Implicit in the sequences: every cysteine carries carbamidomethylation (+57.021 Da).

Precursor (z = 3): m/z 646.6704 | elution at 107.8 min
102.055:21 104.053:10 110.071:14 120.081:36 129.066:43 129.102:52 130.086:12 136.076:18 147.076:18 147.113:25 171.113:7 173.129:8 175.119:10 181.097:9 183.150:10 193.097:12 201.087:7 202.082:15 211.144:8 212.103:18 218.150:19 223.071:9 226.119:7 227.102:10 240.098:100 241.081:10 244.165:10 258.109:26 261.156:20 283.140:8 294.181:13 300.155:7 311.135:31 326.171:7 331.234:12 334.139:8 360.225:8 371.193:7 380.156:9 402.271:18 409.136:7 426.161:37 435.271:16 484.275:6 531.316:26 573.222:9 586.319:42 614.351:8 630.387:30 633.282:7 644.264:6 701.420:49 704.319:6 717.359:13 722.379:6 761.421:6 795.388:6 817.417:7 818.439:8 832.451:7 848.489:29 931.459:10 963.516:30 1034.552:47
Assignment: SNT(-h2o)PILVDGKDVMPEVNK - very low or SNTPILVD(-h2o)GKDVMPEVNK - very low
Fragment annotation (best match): 147.113 -> y1, 261.156 -> y2, 360.225 -> y3, 586.319 -> y5, 717.359 -> y6, 931.459 -> y8, 722.379 -> y13 2+, 202.082 -> b2, 129.102 -> y1-H2O, 130.086 -> y1-NH3, 818.439 -> y15-H2O 2+, 102.055 -> immonium E, 104.053 -> immonium M

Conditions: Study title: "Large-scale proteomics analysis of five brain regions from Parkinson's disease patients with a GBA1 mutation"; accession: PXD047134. The sample was obtained from Homo sapiens. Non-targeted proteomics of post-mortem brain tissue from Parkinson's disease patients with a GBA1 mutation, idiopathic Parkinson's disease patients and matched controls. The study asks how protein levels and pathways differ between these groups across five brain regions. Sample details: material: brain tissue; clinical group: idiopathic Parkinson's disease. For digestion, trypsin was used. These are HCD spectra acquired on Q Exactive HF.